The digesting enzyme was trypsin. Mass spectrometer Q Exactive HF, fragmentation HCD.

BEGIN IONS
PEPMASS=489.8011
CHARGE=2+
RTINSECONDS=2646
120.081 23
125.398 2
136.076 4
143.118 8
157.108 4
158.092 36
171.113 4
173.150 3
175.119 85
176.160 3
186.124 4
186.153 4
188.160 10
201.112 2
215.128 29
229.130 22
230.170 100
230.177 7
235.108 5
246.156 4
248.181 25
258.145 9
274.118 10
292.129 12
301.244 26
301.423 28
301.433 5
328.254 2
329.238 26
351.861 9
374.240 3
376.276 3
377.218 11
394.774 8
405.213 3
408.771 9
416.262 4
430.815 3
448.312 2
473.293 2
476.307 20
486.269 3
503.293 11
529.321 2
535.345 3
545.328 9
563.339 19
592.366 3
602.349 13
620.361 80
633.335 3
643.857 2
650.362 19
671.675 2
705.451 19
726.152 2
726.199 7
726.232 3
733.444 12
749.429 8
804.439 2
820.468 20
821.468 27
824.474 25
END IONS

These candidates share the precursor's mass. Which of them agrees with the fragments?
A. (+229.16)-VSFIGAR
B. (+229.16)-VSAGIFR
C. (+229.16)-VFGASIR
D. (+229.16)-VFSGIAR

Option D, (+229.16)-VFSGIAR.

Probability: 98%
Peak assignments: 175.119 y1; 246.156 y2; 416.262 y4; 503.293 y5; 650.362 y6; 329.238 b1; 476.307 b2; 563.339 b3; 620.361 b4; 733.444 b5; 157.108 y1-H2O; 158.092 y1-NH3; 229.130 y2-NH3; 486.269 y5-NH3; 633.335 y6-NH3; 545.328 b3-H2O; 602.349 b4-H2O; 301.244 a1; 448.312 a2; 535.345 a3; 592.366 a4; 705.451 a5; 143.118 int. GI-CO; 171.113 int. GI; 235.108 int. FS; 258.145 int. SGI; 274.118 int. FSG-H2O; 292.129 int. FSG; 405.213 int. FSGI; 120.081 Imm-F; 230.170 tag ion